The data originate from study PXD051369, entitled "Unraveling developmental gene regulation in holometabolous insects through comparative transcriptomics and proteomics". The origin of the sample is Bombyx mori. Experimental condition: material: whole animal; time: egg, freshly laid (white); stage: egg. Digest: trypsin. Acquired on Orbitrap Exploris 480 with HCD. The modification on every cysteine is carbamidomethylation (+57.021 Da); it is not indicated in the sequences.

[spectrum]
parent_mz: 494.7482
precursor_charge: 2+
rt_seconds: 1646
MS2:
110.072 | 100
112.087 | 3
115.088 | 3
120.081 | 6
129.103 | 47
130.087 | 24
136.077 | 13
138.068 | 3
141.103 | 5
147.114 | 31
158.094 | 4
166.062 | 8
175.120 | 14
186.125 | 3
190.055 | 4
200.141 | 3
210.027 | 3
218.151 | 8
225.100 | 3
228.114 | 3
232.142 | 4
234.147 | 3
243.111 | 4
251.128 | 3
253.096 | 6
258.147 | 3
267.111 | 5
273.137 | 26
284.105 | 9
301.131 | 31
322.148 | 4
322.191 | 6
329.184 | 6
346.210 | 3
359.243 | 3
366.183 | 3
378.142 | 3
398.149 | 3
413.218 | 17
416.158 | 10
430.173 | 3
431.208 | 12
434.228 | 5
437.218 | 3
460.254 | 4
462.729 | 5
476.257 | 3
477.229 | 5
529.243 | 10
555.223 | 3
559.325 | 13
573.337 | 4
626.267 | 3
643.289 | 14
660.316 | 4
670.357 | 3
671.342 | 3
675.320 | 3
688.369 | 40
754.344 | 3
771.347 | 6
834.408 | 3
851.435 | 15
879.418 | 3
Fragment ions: 147.114 = y1 +K; 218.151 = y2 +A; 346.210 = y3 +Q; 460.254 = y4 +N; 573.337 = y5 +L; 688.369 = y6 +D; 851.435 = y7 +Y; 301.131 = b2 +HY; 416.158 = b3 +D; 529.243 = b4 +L; 643.289 = b5 +N; 322.148 = b5²⁺; 771.347 = b6 +Q; 129.103 = y1-H2O; 130.087 = y1-NH3; 200.141 = y2-H2O; 329.184 = y3-NH3; 670.357 = y6-H2O; 671.342 = y6-NH3; 834.408 = y7-NH3; 398.149 = b3-H2O; 626.267 = b5-NH3; 273.137 = a2; 243.111 = int(NQ); 110.072 = immonium H; 136.077 = immonium Y
Leading candidate: HYDLNQAK 99%
Modifications: none
Calculated monoisotopic mass: 987.4774 Da
Protein match: BCP inhibitor (bcpi, Q9XZP6)
Location: 26-33
Organism: Bombyx mori